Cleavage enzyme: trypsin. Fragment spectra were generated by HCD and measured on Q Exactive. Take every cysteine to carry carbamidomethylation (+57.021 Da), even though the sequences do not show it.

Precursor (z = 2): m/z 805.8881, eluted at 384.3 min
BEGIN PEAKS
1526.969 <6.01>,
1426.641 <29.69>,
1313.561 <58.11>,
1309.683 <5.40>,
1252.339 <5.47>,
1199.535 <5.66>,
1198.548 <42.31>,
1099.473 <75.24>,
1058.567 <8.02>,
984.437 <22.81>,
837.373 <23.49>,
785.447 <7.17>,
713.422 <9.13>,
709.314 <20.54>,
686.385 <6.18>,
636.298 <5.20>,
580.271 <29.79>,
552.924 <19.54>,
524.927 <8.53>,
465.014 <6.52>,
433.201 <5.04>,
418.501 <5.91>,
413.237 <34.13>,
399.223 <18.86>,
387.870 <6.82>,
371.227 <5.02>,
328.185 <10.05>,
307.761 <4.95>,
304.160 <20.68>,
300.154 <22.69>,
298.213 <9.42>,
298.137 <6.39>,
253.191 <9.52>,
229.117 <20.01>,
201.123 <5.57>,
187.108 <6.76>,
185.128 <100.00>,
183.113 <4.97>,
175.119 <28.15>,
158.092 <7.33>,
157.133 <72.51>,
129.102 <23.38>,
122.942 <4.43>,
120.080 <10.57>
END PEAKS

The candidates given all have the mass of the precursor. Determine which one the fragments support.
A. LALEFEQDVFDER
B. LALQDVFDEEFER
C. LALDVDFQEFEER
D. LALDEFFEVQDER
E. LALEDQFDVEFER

C: LALDVDFQEFEER.

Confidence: 0.99
Matched peaks: 120.08 = imm F, 157.13 = a2+, 158.09 = y1-NH3+, 175.12 = y1+, 185.13 = b2+, 201.12 = internal LD-CO, 229.12 = internal LD, 298.21 = b3+, 300.15 = internal ALD, 304.16 = y2+, 328.19 = internal LDV, 399.22 = internal ALDV, 413.24 = b4+, 433.20 = y3+, 580.27 = y4+, 709.31 = y5+, 837.37 = y6+, 984.44 = y7+, 1099.47 = y8+, 1198.55 = y9+, 1313.56 = y10+, 1426.64 = y11+